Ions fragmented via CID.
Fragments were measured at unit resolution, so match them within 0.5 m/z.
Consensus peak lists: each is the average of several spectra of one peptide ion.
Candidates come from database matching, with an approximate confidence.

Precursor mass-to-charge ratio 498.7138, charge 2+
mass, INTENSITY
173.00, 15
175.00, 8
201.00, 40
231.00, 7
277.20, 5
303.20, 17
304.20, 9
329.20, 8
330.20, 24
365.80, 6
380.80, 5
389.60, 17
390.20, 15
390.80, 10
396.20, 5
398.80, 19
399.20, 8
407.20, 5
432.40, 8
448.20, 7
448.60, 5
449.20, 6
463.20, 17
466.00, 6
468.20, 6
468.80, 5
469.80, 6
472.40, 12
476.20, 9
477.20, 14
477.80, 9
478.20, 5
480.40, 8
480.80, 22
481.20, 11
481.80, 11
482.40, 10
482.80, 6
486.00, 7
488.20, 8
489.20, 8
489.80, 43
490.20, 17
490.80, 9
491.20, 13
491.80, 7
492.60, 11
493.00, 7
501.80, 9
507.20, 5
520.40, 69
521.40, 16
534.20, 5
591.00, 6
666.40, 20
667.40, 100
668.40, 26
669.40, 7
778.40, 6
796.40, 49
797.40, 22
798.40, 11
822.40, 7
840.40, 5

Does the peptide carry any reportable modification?
Yes (carbamidomethylation on C6).

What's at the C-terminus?
R = arginine.

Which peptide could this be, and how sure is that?
AEEFGC(cam)QR (99%)

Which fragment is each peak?
y2 303.20
y3 463.20
y4 520.40
y5 667.40
y6 796.40
y6^2 398.80
b2 201.00
b3 330.20
b4 477.20
b5 534.20
b7 822.40
y6-H2O 778.40
prec-H2O^2 489.80
y4 M+1 521.40
y5 M+1 668.40
y6 M+1 797.40

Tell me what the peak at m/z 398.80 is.
mz=398.80; ion=y6^2; description=the last 6 residues (EFGCQR), charge 2+